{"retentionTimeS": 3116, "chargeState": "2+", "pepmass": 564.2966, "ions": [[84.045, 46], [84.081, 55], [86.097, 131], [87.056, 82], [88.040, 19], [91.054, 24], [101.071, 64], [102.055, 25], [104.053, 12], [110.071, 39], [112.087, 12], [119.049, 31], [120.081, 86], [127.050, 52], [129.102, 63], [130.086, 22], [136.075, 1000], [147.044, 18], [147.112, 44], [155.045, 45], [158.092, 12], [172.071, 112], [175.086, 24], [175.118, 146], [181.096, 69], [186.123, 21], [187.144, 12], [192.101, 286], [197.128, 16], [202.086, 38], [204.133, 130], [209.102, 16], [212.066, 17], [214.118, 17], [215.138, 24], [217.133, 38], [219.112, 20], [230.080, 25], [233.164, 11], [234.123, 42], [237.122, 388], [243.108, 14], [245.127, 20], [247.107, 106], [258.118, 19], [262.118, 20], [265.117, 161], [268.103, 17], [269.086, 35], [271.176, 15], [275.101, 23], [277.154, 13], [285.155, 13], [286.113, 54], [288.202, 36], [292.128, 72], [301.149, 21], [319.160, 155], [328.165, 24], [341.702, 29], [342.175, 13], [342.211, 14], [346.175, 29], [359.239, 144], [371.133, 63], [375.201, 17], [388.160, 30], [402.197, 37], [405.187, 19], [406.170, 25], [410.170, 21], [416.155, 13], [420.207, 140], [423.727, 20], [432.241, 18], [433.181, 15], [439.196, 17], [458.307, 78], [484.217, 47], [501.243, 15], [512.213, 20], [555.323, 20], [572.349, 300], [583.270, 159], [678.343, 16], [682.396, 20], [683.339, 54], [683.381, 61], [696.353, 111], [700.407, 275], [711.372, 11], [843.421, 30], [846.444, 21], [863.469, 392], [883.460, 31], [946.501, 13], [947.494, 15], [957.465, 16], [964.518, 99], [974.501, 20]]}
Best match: YTYQNVALR - secure
Calculated mass: 1126.5771 Da; Precursor mass error: +1.4 ppm; Explained intensity: 58%; Cleavages seen: 8 of 8; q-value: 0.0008; Observed mass: 1126.579 Da; Termini: one end was not made by the enzyme
Explained peaks: 84.045 = Imm-Q-NH3, 86.097 = Imm-L/I, 87.056 = Imm-N, 101.071 = Imm-Q, 112.087 = Imm-R-NH3, 136.075 = Imm-Y, 158.092 = y1-NH3, 175.118 = y1, 186.123 = int NV-CO, 214.118 = int NV, 237.122 = a2, 243.108 = int QN, 247.107 = b2-H2O, 265.117 = b2, 271.176 = y2-NH3, 285.155 = int NVA, 288.202 = y2, 292.128 = int YQ, 342.175 = int QNV, 342.211 = y3-NH3, 359.239 = y3, 406.170 = int YQN, 410.170 = b3-H2O, 423.727 = y7-NH3++, 432.241 = y7++, 458.307 = y4, 555.323 = y5-NH3, 572.349 = y5, 683.381 = y6-NH3, 700.407 = y6, 846.444 = y7-NH3, 863.469 = y7, 946.501 = y8-H2O, 947.494 = y8-NH3, 964.518 = y8

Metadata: This sample is of Sparus aurata origin. Recorded for this sample: material: skin mucus; treatment: hypoxia. Proteolysis: trypsin. Recorded on Q Exactive.